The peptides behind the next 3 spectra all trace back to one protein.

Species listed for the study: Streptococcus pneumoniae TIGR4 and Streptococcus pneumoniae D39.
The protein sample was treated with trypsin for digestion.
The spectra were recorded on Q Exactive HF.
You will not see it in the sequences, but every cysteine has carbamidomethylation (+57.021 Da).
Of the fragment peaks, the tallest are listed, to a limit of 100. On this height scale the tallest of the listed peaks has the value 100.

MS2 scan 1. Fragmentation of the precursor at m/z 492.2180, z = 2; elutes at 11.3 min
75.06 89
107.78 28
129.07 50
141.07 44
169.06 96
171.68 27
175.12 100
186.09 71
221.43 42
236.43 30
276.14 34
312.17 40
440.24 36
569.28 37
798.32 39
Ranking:
1. GQNDEQHR (confidence 99%)
Fragment annotation:
169.06: b2-NH3
175.12: y1
186.09: b2
276.14: y4-H2O²⁺
312.17: y2
440.24: y3
569.28: y4

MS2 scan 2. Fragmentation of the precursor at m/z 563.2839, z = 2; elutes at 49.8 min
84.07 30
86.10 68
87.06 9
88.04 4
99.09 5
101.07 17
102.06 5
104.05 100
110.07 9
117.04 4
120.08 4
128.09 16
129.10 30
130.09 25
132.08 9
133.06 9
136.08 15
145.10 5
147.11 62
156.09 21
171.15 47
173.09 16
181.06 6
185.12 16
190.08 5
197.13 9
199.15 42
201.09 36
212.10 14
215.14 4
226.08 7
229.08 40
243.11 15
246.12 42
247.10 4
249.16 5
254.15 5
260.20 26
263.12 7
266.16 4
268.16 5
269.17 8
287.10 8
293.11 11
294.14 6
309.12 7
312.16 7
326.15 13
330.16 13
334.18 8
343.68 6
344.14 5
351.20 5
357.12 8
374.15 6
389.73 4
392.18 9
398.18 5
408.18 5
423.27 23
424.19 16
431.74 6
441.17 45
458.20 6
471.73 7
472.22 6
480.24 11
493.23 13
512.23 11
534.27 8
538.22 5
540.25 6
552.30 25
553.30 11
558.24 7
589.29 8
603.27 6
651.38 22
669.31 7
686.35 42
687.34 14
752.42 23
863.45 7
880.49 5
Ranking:
1. MNQTVEYIK (confidence 99%)
Fragment annotation:
86.10: L/I immonium
87.06: N immonium
101.07: Q immonium
102.06: E immonium
104.05: M immonium
130.09: y1-NH3
136.08: Y immonium
147.11: y1
260.20: y2
357.12: b3-NH3
374.15: b3
392.18: internal VEY
423.27: y3
431.74: y7-H2O²⁺
493.23: internal TVEY
552.30: y4
651.38: y5
752.42: y6
863.45: y7-NH3
880.49: y7

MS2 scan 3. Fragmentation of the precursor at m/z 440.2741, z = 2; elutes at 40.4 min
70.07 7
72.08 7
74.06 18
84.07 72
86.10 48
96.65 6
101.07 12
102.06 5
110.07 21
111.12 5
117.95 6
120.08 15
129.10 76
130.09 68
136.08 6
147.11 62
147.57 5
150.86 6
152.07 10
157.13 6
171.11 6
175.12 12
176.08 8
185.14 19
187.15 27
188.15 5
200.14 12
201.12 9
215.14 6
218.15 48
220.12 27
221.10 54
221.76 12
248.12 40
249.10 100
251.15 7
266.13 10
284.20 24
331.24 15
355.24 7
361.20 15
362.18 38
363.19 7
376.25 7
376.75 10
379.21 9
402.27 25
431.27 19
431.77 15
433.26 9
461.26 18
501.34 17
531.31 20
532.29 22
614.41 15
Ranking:
1. QHLVALAK (confidence 99%)
Fragment annotation:
72.08: V immonium
86.10: L/I immonium
101.07: a1
110.07: H immonium
130.09: y1-NH3
147.11: y1
171.11: internal VA
201.12: y2-NH3
218.15: y2
248.12: b2-H2O
249.10: b2-NH3
266.13: b2
284.20: internal LVA
331.24: y3
361.20: b3-H2O
362.18: b3-NH3
376.25: y7²⁺
379.21: b3
402.27: y4
431.27: precursor-H2O²⁺
431.77: precursor-NH3²⁺
461.26: b4-NH3
501.34: y5
531.31: b5-H2O
532.29: b5-NH3
614.41: y6

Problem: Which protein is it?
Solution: Uncharacterized protein (SPD_0547, A0A0H2ZNC3, Streptococcus pneumoniae).

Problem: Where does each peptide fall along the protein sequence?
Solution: MNQTVEYIK (1-9), GQNDEQHR (53-60), QHLVALAK (270-277).

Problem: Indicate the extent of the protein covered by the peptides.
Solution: Residue count: 25 covered of 345 total (7%).